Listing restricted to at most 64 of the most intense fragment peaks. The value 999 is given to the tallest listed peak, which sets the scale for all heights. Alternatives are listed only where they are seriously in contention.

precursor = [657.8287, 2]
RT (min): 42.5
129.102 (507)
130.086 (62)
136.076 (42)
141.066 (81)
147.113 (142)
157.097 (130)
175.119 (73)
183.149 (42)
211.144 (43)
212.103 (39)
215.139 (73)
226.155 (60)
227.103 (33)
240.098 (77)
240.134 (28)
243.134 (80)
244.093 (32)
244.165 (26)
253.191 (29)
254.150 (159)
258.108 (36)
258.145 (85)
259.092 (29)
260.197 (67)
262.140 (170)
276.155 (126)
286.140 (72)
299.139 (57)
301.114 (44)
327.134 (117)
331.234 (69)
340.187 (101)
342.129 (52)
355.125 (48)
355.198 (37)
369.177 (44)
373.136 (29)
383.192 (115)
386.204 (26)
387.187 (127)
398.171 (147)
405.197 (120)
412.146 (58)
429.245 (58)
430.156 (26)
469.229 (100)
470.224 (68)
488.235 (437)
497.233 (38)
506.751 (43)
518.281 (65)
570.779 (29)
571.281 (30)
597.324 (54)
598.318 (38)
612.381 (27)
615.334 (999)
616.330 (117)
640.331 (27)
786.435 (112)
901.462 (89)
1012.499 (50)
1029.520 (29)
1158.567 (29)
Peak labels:
147.113  y1 +K
262.140  y2 +D
488.235  y4 +PE
616.330  y5 +K
786.435  y7 +GI
901.462  y8 +D
1029.520  y9 +Q
1158.567  y10 +E
157.097  b1 +(carb)-I
286.140  b2 +E
130.086  y1-17
470.224  y4-18
598.318  y5-18
1012.499  y9-17
506.751  y9-17^2+
570.779  y10-18^2+
129.102  a1
258.145  a2
386.204  a3
301.114  int. QDG
342.129  int. PED
355.125  int. EQD-18
355.198  int. KPE
373.136  int. EQD
430.156  int. EQDG
571.281  y10-18^2+ iso1
Suggested sequence: (carb)-IEQDGIKPEDK (confidence 99%)
Modifications: carbamylation on the N-terminus | Chemical formula: C55H91N15O22 | Share of listed intensity explained: 42% | Backbone bonds with an ion: 8 of 10 | Species: Homo sapiens | Precursor neutral mass: 1313.643 Da

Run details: This one is from Homo sapiens. Recorded for this sample: clinical group: histologically normal; time: fetal; material: brain; extract: basic reversed-phase peptide fractionation; method: basic reversed-phase fractionation, LTQ Orbitrap Elite; fraction: 15. Peptides were generated by digestion with trypsin. Which fragmentation method? HCD.